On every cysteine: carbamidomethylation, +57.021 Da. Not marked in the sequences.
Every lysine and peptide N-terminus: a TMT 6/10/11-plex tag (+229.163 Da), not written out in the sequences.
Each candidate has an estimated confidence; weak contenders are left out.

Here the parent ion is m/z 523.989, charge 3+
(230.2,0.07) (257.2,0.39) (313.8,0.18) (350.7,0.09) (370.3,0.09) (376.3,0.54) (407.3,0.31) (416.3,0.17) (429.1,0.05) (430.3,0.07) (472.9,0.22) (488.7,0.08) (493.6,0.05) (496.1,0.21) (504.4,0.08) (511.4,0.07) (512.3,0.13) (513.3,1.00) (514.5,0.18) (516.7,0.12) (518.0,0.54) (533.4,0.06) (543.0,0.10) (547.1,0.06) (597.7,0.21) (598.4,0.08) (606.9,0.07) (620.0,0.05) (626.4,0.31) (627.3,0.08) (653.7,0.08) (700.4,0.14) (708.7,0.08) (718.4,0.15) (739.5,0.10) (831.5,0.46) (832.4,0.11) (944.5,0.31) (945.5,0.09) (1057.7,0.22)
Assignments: 376.3 = y1 +K, 513.3 = y2 +H, 257.2 = y2 2+, 626.4 = y3 +I, 313.8 = y3 2+, 739.5 = y4 +L, 370.3 = y4 2+, 718.4 = b5, 831.5 = b6 +I, 416.3 = b6 2+, 944.5 = b7 +L, 472.9 = b7 2+, 1057.7 = b8 +I, 597.7 = b9 2+ +H, 700.4 = b5-H2O, 350.7 = b5-H2O 2+, 407.3 = b6-H2O 2+, 518.0 = precursor-H2O 3+, 514.5 = y2 isotope, 627.3 = y3 isotope, 832.4 = b6 isotope, 945.5 = b7 isotope
Possible sequences: {"GLCGTILIHK": 0.99}
PTMs: only the fixed ones
Molecular formula: C65[13C]8H126N16[15N]2O17S
Calculated monoisotopic mass: 1568.9478 Da
Share of listed intensity explained: 80%
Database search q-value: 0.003
From protein: Triokinase/FMN cyclase (Tkfc, Q4KLZ6)
Protein positions: 153-162
Protein's organism: Rattus norvegicus
Neutral mass: 1568.945 Da

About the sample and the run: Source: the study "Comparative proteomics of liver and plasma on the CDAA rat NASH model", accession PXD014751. Origin (species): Rattus norvegicus. Experimental condition: strain: Han Wistar (RjHan:WI); time: 12 weeks on diet; diet: CDAA and CSAA animals mixed in one TMT plex. The protease here was trypsin. MS/MS on Orbitrap Fusion Lumos, fragmentation by CID. MS2 resolution: low (0.5 m/z tolerance).